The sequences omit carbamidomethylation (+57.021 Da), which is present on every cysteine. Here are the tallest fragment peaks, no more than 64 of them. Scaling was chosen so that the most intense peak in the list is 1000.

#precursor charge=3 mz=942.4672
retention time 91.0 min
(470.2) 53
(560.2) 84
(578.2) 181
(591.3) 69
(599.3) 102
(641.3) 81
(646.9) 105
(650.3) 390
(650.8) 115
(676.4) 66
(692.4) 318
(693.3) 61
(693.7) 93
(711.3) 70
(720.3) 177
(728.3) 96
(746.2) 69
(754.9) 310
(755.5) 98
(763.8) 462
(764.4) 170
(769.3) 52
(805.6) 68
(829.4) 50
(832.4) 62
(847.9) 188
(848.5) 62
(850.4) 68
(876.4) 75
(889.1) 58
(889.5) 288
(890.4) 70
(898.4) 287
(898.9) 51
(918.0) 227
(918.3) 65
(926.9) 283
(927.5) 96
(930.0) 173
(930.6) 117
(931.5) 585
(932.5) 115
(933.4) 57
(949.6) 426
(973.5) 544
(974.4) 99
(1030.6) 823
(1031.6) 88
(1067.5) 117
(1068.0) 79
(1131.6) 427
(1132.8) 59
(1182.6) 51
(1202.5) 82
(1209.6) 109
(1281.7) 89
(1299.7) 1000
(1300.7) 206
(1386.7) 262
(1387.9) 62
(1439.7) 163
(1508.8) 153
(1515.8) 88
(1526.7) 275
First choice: (fo)-IFLHHSSVPYTESPATGPAITESEVK, probability 80% or other, probability 20%
Fragment ions:
- y5+, 591.3
- y6+, 692.4
- y7+, 805.6
- y8+, 876.4
- y9+, 973.5
- y10+, 1030.6
- y11+, 1131.6
- y12+, 1202.5
- y13+, 1299.7
- y13++, 650.3
- y14+, 1386.7
- y14++, 693.7
- y15+, 1515.8
- b5+, 676.4
- b7+, 850.4
- b8+, 949.6
- b10+, 1209.6
- b12+, 1439.7
- b12++, 720.3
- b13+, 1526.7
- b13++, 763.8
- b15++, 847.9
- b16++, 898.4
- b16+++, 599.3
- b17++, 926.9
- b20++, 1067.5
- b22++, 1182.6
- y18-H2O++, 930.0
- b7-H2O+, 832.4
- b8-H2O+, 931.5
- b13-H2O++, 754.9
- b17-H2O++, 918.0
- b16-H2O++ or y25-H2O+++, 889.5
- b24-H2O++ or y13-H2O+, 1281.7
- y6+ iso1, 693.3
- b8-H2O+ iso1, 932.5
- y9+ iso1, 974.4
- y10+ iso1, 1031.6
- y11+ iso1, 1132.8
- y13+ iso1, 1300.7
- y14+ iso1, 1387.9

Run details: Species of origin: Prymnesium parvum. Recorded for this sample: strain: 12B1; material: lyophilized cell pellet; extract: tryptic peptides (urea/SDS lysate). The digesting enzyme was trypsin. The instrument was Orbitrap Fusion, and the fragmentation method was CID. Fragment tolerance: 0.5 m/z.